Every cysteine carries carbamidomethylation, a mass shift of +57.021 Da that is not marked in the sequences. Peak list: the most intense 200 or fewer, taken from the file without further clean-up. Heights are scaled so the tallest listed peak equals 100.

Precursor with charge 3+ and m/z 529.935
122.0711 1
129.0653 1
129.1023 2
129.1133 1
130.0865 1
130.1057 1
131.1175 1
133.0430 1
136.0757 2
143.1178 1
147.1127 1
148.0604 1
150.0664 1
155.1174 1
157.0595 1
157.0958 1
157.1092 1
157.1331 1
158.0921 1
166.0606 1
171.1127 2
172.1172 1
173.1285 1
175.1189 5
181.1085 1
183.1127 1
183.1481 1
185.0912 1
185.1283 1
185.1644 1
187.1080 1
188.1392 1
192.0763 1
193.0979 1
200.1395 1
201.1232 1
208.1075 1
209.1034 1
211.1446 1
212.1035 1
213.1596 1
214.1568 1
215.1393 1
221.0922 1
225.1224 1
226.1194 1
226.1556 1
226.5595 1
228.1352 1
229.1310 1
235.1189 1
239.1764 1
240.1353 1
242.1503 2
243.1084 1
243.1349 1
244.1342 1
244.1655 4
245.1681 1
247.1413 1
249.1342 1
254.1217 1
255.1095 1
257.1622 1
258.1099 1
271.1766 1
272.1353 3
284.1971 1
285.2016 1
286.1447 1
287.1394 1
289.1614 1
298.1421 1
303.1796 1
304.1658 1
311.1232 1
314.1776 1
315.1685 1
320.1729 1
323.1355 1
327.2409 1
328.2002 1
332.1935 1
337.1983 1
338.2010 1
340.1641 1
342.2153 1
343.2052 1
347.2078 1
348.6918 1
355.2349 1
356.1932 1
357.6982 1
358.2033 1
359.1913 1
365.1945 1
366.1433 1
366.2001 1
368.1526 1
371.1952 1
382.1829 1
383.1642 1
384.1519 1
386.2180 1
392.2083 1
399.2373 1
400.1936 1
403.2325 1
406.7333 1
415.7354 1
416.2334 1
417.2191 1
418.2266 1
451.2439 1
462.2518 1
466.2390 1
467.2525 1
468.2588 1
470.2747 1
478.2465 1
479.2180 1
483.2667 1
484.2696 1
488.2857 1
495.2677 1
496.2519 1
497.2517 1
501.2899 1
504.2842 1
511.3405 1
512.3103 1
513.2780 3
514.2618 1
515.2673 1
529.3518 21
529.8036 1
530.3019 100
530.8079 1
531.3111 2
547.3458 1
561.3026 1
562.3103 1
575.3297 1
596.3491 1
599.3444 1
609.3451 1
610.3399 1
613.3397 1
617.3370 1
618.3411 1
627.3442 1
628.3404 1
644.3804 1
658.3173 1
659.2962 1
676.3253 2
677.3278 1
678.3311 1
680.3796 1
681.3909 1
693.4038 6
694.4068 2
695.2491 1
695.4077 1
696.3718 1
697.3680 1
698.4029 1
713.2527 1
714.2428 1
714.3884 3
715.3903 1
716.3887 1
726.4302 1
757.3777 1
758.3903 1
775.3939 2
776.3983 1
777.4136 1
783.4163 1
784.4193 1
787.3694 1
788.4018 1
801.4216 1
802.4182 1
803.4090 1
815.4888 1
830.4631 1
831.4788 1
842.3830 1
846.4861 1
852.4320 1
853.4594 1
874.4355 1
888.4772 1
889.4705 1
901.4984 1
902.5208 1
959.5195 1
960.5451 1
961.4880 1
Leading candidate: KQAADLCSPSLNQR [0.99]
PTMs: only the fixed ones | Molecular formula: C64H110N22O23S | Calculated monoisotopic mass: 1586.7835 Da | Bonds covered: 11 of 13 | Source protein: Transcriptional regulator with HTH domain and aminotransferase domain (Ferpe_0343, H9UAE1) | Protein's organism: Fervidobacterium pennivorans
Annotation: 175.1189 [y1] | 303.1796 [y2] | 417.2191 [y3] | 617.3370 [y5] | 714.3884 [y6] | 357.6982 [y6^2] | 801.4216 [y7] | 257.1622 [b2] | 328.2002 [b3] | 399.2373 [b4] | 514.2618 [b5] | 627.3442 [b6] | 314.1776 [b6^2] | 787.3694 [b7] | 157.1092 [y1-H2O] | 158.0921 [y1-NH3] | 400.1936 [y3-NH3] | 513.2780 [y4-NH3] | 696.3718 [y6-H2O] | 348.6918 [y6-H2O^2] | 783.4163 [y7-H2O] | 392.2083 [y7-H2O^2] | 240.1353 [b2-NH3] | 496.2519 [b5-H2O] | 258.1099 [internal AAD] | 315.1685 [internal SLN] | 356.1932 [internal LNQ] | 371.1952 [internal AADL] | 129.1133 [imm R] | 133.0430 [imm C(cam)] | 358.2033 [y6^2 iso1] | 418.2266 [y3 iso1] | 497.2517 [b5-H2O iso1] | 515.2673 [b5 iso1] | 618.3411 [y5 iso1] | 715.3903 [y6 iso1] | 716.3887 [y6 iso2] | 784.4193 [y7-H2O iso1] | 802.4182 [y7 iso1]

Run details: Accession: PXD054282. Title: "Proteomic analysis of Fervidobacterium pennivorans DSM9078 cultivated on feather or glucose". The specimen is from Fervidobacterium pennivorans DSM 9078. Protein digestion was performed with trypsin. Data acquired on Orbitrap Exploris 480.